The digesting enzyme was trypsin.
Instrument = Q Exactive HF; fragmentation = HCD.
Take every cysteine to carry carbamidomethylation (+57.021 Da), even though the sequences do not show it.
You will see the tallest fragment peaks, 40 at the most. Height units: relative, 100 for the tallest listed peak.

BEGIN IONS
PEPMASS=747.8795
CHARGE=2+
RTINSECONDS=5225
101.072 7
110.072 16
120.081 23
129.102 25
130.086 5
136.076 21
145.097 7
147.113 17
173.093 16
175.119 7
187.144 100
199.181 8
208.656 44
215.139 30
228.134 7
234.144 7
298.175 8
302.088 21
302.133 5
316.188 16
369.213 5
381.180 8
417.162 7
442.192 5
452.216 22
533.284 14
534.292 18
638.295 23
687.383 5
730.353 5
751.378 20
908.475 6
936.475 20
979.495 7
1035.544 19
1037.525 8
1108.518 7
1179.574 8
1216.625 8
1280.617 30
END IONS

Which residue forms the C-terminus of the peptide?
Lysine [K].

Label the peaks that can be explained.
- y1+, 147.113
- y2+, 234.144
- y3+, 381.180
- y4+, 452.216
- y5+, 638.295
- y6+, 751.378
- y8+, 979.495
- y9+, 1108.518
- y10+, 1179.574
- y11+, 1280.617
- b2+, 215.139
- b3+, 316.188
- y1-H2O+, 129.102
- y1-NH3+, 130.086
- y6-CH4SO+, 687.383
- y11-CH4SO+, 1216.625
- b3-H2O+, 298.175
- b4-H2O+, 369.213
- a2+, 187.144
- int TA-CO, 145.097
- int TA, 173.093
- int TAE, 302.133
- int TAED, 417.162

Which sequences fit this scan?
TITAEDILWAM[Oxidation]SK [99%]

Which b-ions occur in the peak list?
b2 and b3.